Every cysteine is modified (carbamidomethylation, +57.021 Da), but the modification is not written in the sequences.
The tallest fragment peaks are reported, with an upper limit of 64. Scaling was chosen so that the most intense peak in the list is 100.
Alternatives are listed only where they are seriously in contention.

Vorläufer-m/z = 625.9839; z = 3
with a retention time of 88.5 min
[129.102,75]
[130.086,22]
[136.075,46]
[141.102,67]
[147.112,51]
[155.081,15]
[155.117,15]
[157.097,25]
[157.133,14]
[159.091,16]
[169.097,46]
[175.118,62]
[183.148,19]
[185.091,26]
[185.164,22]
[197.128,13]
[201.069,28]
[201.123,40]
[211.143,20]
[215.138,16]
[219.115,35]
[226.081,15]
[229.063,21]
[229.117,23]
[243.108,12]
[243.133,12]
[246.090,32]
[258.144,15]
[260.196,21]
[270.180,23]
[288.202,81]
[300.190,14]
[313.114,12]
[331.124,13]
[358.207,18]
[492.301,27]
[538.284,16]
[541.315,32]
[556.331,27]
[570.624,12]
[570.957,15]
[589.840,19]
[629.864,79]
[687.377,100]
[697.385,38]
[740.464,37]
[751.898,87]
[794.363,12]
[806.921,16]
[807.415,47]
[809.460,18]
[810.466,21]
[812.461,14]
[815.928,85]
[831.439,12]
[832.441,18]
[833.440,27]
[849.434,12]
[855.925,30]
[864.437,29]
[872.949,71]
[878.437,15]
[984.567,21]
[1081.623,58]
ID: MNQEDFQSRPILELR [99%]
Modified residues: none
Formula: C80H130N24O26S
Error: -0.5 ppm
Protein match: Engulfment and cell motility 1 (ELMO1, A0A671UG74)
Residues: 536-550
Residues the ladder does not order: S8-R9, P10-E13
Peak labels: y1 175.118, y2 288.202, y6 740.464, y8^2 492.301, y9^2 556.331, y10^2 629.864, y11^2 687.377, y12^2 751.898, y13^2 815.928, y14^2 872.949, b2 246.090, y13-H2O^2 806.921, y13-NH3^2 807.415, y14-NH3^2 864.437, b2-NH3 229.063, internal PI-CO 183.148, internal PI 211.143, internal LE-CO 215.138, internal NQ 243.108, internal LE 243.133

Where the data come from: The material is from Sparus aurata. Experimental condition: material: skin mucus; treatment: hypoxia. The digesting enzyme was trypsin. Analysis was carried out on Q Exactive.